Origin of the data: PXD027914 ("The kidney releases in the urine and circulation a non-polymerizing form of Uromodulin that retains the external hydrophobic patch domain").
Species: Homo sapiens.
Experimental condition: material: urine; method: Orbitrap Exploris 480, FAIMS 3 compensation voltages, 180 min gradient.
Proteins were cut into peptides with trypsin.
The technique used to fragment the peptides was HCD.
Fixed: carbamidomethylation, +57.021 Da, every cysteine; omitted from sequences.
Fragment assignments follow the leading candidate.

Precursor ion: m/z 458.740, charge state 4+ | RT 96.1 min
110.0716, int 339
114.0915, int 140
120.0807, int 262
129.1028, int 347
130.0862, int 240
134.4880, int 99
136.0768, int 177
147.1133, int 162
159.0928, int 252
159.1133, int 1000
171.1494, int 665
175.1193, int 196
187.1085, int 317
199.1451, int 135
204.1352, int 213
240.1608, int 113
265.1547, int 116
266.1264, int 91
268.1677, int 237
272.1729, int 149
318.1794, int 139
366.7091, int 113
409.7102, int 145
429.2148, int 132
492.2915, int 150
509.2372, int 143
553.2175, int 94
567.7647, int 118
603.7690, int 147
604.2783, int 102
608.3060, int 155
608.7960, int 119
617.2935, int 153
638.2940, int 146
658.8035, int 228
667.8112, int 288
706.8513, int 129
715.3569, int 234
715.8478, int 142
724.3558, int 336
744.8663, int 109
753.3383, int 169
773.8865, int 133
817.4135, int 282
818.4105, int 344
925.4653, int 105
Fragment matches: y1 +K at 147.1133; y2 +G at 204.1352; y3 +N at 318.1794; y9^2 at 567.7647; y10^2 +V at 617.2935; y11^2 +T at 667.8112; y12^2 +L at 724.3558; y13^2 +V at 773.8865; y14^2 +S at 817.4135; b2 +VV at 199.1451; b11^2 at 608.3060; y1-H2O at 129.1028; y1-NH3 at 130.0862; y2-NH3 at 187.1085; y11-H2O^2 at 658.8035; y12-H2O^2 at 715.3569; y12-NH3^2 at 715.8478; b3-H2O at 268.1677; a2 at 171.1494; internal-HQ at 266.1264; H immonium at 110.0716; W immonium at 159.0928
Putative IDs: {"VVSVLTVVHQDWLNGK with a calcium ion in place of two protons (+37.947 Da) (unlocalised)": "90%"}
Protein: Immunoglobulin heavy constant gamma 2 (IGHG2, P01859); Protein positions: 181-196; Neutral mass: 1830.931 Da